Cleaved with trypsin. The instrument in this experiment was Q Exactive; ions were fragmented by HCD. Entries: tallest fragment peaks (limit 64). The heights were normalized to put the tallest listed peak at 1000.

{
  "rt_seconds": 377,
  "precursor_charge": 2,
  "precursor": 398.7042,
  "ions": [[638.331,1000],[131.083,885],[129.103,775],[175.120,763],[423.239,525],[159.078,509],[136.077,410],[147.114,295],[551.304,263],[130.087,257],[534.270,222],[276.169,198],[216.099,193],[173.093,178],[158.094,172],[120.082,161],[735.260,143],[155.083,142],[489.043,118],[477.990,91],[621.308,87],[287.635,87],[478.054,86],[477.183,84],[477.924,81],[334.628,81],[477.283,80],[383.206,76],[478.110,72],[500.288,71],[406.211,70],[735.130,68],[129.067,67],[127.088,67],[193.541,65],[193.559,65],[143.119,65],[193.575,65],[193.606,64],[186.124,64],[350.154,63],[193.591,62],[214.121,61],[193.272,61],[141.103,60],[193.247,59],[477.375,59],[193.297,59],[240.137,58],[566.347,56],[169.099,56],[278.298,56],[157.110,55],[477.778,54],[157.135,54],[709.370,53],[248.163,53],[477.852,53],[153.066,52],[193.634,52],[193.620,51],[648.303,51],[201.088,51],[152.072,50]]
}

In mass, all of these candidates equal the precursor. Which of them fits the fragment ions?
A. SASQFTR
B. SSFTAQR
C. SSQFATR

A, peptide SASQFTR. The b and y ion matches total 7 for A, 2 for B and 3 for C.

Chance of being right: 0.99
Peaks accounted for: 175.120 y1+, 276.169 y2+, 423.239 y3+, 551.304 y4+, 638.331 y5+, 709.370 y6+, 159.078 b2+, 157.110 y1-H2O+, 158.094 y1-NH3+, 406.211 y3-NH3+, 534.270 y4-NH3+, 621.308 y5-NH3+, 131.083 a2+, 216.099 int(SQ), 120.082 immonium F